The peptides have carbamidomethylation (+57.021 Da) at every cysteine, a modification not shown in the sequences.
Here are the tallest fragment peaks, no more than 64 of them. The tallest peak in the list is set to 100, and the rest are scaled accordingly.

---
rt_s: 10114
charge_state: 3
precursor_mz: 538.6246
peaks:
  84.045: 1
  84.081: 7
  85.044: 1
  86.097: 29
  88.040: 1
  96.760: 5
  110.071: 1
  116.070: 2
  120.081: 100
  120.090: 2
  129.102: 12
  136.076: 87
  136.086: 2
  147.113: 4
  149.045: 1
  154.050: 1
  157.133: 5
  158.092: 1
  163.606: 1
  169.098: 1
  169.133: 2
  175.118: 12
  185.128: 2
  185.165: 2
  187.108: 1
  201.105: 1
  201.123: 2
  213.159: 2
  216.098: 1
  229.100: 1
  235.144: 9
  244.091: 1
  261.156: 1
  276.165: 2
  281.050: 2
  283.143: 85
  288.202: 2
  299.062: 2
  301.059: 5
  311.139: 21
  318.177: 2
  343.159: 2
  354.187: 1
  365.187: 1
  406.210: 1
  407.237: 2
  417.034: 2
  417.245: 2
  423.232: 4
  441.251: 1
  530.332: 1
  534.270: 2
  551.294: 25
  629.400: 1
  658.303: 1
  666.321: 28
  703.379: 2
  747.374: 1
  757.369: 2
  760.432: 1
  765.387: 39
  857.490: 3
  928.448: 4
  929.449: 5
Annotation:
ion	m/z
imm E-18	84.045
imm K-17	84.081
imm L/I	86.097
imm D	88.040
y1-18	129.102
y1	147.113
y2	261.156
y3	318.177
y4	417.245
y5	530.332
y6	629.400
b6	658.303
b7	757.369
y7	760.432
y8	857.490
Candidate peptides:
  VKDAEDVPMVLVGNK, probability 0.90
Intensity explained: 13% | Cleavages seen: 9 of 14 | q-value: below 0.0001 | Protein: small monomeric GTPase (TRIADDRAFT_29518, B3S5R4) | Location: 103-117
Probable second peptide in the scan: FYVDQFTR, charge 2, m/z 538.26; its peaks: y1 175.118, y2 276.165, b2 311.139, y3 423.232, y4 551.294, y5 666.321, y6 765.387, y7 928.448

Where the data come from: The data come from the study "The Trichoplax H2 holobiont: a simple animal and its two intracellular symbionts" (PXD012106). The sample was taken from Trichoplax sp. H2. Recorded for this sample: material: whole animals. The digesting enzyme was trypsin. Instrument and fragmentation method: Q Exactive, HCD.